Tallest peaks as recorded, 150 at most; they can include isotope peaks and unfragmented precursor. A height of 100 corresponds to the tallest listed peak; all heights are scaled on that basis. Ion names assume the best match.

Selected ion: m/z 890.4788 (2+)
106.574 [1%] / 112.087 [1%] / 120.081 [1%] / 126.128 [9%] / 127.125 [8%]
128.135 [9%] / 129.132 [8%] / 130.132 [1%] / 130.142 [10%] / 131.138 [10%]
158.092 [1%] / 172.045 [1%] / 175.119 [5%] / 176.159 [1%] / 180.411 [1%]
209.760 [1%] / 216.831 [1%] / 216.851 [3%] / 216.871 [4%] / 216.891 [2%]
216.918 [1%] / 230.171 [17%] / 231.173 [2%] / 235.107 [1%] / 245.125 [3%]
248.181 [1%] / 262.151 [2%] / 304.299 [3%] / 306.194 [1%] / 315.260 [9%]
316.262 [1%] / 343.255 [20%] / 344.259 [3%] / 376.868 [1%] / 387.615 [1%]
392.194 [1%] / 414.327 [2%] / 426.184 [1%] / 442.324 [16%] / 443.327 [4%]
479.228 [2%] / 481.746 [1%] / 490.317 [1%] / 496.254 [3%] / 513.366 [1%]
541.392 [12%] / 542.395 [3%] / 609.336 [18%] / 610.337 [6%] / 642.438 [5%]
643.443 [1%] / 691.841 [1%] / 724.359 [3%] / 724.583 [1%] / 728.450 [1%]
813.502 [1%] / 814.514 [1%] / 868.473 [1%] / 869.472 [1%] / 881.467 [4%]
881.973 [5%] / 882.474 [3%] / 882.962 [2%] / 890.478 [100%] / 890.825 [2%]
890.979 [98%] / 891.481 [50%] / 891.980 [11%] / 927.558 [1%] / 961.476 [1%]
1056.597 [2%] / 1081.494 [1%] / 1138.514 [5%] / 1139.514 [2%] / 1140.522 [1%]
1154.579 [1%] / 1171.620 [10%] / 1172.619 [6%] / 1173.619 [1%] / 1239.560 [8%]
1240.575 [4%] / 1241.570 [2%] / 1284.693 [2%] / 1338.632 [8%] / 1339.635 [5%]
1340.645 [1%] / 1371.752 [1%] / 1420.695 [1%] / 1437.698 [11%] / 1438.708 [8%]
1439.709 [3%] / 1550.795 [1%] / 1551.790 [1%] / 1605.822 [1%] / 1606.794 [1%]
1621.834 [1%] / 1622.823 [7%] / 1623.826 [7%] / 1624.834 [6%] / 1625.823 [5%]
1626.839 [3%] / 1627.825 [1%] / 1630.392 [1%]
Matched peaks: 175.119 -> y1 +R | 262.151 -> y2 +S | 496.254 -> y4 +SF | 609.336 -> y5 +I | 724.359 -> y6 +D | 1081.494 -> y9 +NNE | 1138.514 -> y10 +G | 1239.560 -> y11 +T | 1338.632 -> y12 +V | 1437.698 -> y13 +V | 343.255 -> b1 +[+229.1629]-I | 442.324 -> b2 +V | 541.392 -> b3 +V | 642.438 -> b4 +T | 813.502 -> b6 +GN | 927.558 -> b7 +N | 1056.597 -> b8 +E | 1171.620 -> b9 +D | 1284.693 -> b10 +I | 1605.822 -> b13 +SFS | 158.092 -> y1-NH3 | 245.125 -> y2-NH3 | 392.194 -> y3-NH3 | 479.228 -> y4-NH3 | 1154.579 -> b9-NH3 | 315.260 -> a1 | 414.327 -> a2 | 881.467 -> p-H2O^2+ | 881.973 -> p-NH3^2+ | 890.478 -> p^2+ | 235.107 -> internal SF | 112.087 -> R-NH3 immonium | 120.081 -> F immonium | 230.171 -> cleaved tag | 126.128 -> reporter | 127.125 -> reporter | 128.135 -> reporter | 129.132 -> reporter | 130.132 -> reporter | 130.142 -> reporter | 131.138 -> reporter | 231.173 -> cleaved tag 13C | 316.262 -> a1 13C | 344.259 -> b1 13C | 443.327 -> b2 13C | 542.395 -> b3 13C | 610.337 -> y5 13C | 643.443 -> b4 13C | 882.474 -> p-NH3^2+ 13C | 890.979 -> p^2+ 13C | 891.481 -> p^2+ 13C2 | 891.980 -> p^2+ 13C3 | 1139.514 -> y10 13C | 1140.522 -> y10 13C2 | 1172.619 -> b9 13C | 1173.619 -> b9 13C2 | 1339.635 -> y12 13C | 1340.645 -> y12 13C2 | 1438.708 -> y13 13C | 1439.709 -> y13 13C2
Candidate: [+229.1629]-IVVTGNNEDISFSR
Assignment confidence: 0.99
Mods: a TMT 6/10/11-plex tag on the N-terminus
Elemental formula: C74[13C]4H127N20[15N]O26
Theoretical neutral mass: 1778.9366 Da
Error: +3.6 ppm
Share of listed intensity explained: 88%
Backbone bonds with an ion: 12 of 13
Precursor neutral mass: 1778.943 Da
Order taken from the database: S11-F12

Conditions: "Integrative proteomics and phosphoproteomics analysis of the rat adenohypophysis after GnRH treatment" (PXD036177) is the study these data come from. Sample origin: Rattus norvegicus. Conditions of this sample: material: adenohypophysis; multiplexed conditions: negative control and GnRH (gonadorelin) treated. The protease used was trypsin. Mass spectrometer: Q Exactive HF. Fragmentation method: HCD.